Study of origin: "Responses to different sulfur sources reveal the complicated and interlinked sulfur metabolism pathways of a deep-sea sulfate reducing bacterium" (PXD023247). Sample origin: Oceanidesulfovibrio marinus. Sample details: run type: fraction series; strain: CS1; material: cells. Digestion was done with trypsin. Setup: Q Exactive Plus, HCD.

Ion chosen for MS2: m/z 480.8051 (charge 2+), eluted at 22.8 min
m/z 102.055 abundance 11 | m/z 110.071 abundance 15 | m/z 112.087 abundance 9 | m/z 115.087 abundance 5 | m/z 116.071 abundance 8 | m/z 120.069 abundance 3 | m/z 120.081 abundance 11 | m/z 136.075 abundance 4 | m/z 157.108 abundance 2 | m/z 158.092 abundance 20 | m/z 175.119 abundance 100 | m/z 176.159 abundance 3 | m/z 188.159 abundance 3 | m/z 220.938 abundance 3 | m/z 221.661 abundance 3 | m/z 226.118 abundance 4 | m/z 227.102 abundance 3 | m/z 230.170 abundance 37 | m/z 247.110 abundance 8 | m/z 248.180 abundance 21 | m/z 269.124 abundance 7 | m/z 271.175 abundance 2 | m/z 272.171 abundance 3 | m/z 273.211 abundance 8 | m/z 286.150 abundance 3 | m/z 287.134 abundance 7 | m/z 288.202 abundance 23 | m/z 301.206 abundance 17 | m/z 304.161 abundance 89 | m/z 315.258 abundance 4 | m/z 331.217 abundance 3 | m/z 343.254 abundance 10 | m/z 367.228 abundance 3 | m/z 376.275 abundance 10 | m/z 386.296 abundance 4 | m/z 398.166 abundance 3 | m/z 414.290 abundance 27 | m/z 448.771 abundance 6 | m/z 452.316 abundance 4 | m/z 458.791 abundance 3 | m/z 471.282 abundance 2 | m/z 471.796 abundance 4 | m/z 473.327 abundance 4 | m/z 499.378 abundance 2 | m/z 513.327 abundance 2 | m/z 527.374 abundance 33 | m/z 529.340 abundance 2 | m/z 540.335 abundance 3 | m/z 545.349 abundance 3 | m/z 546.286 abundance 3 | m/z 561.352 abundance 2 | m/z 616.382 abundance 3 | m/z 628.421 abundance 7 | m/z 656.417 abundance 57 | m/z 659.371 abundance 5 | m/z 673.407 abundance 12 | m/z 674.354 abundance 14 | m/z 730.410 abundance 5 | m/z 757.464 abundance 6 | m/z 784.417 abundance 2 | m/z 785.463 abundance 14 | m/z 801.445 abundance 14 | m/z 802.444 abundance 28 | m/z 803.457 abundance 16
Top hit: [TMT6plex]-TTLAGIR
Probability correct: 99%
Next best: none
Matched intensity: 29%
Bonds covered: 6 of 6
Measured neutral mass: 959.596 Da
Residues whose order the peaks leave open: none
Explained peaks: immonium R-17 at 112.087 | y(1)-18 at 157.108 | y(1)-17 at 158.092 | y(1) at 175.119 | intact tag at 230.170 | y(2)-17 at 271.175 | y(2) at 288.202 | b(1) at 331.217 | p-18^2+ at 471.796 | y(5) at 529.340 | b(3) at 545.349 | b(4) at 616.382 | b(5) at 673.407